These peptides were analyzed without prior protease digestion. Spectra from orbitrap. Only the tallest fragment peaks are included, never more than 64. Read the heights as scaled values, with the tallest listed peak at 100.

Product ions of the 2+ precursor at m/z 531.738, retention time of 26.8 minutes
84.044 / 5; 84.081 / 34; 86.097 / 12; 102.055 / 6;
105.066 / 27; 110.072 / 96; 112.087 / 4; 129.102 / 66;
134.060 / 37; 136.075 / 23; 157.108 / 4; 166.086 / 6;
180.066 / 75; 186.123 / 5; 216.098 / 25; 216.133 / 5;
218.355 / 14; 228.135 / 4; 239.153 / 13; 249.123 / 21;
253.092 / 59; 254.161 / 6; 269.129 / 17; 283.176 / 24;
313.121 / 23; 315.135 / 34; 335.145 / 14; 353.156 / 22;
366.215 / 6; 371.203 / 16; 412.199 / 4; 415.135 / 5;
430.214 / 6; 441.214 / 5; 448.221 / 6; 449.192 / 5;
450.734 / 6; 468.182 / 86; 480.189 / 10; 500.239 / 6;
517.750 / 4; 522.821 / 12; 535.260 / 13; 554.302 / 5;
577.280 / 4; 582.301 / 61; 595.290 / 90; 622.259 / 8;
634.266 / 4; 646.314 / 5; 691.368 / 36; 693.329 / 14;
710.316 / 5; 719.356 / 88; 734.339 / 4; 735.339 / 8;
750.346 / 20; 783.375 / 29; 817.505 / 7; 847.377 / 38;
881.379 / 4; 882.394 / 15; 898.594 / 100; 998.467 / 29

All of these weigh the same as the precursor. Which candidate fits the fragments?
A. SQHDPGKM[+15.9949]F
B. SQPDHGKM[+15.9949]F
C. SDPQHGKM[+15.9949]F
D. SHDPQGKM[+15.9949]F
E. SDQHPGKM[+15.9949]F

A
The number of matched b and y ions is 12 for A, 8 for B, 6 for C, 6 for D and 8 for E.

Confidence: 99%
Assigned peaks:
- y1+, 166.086
- y2+, 313.121
- y3+, 441.214
- y5+, 595.290
- y6+, 710.316
- y7+, 847.377
- b2+, 216.098
- b3+, 353.156
- b4+, 468.182
- b6+, 622.259
- b7+, 750.346
- b8++, 449.192
- y2-CH4SO+, 249.123
- y6-CH4SO+, 646.314
- y7-CH4SO+, 783.375
- b3-H2O+, 335.145
- int(PGK), 283.176
- int(PGKM[+15.9949]), 430.214
- immonium Q-NH3, 84.044
- immonium K-NH3, 84.081
- immonium H, 110.072